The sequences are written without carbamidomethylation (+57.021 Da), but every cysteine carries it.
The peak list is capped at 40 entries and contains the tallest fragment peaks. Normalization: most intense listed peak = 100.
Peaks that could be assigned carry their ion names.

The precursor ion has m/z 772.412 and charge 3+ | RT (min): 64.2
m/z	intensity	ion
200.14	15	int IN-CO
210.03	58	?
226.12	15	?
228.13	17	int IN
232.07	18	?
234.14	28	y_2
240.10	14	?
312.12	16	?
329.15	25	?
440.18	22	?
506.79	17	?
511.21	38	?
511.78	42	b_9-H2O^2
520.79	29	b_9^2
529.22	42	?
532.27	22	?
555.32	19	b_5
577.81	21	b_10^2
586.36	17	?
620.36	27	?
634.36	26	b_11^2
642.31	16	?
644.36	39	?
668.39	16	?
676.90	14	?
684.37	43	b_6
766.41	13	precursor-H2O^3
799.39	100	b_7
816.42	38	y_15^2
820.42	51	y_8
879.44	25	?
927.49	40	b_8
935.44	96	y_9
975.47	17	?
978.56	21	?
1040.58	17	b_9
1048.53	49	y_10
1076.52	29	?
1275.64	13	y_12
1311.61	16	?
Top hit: VRGELEDKINLLN(+0.98)SQNSGISK - near certain, 98%
Monoisotopic mass: 2314.2129 Da
Backbone bonds with an ion: 10 of 20
Protein: Leucine-rich repeat-containing protein DDB_G0290503 isoform X1 (LOC106569441, A0ABM3CUI0)
Protein positions: 465-485
Organism: Salmo salar
Residues whose order the peaks leave open: V1-L5, S14-I19, S20-K21

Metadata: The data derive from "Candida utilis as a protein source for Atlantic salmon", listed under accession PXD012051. In terms of species, the sample is from Salmo salar. Conditions of this sample: material: blood plasma. The proteins had been digested by trypsin. Note that the instrument was Q Exactive.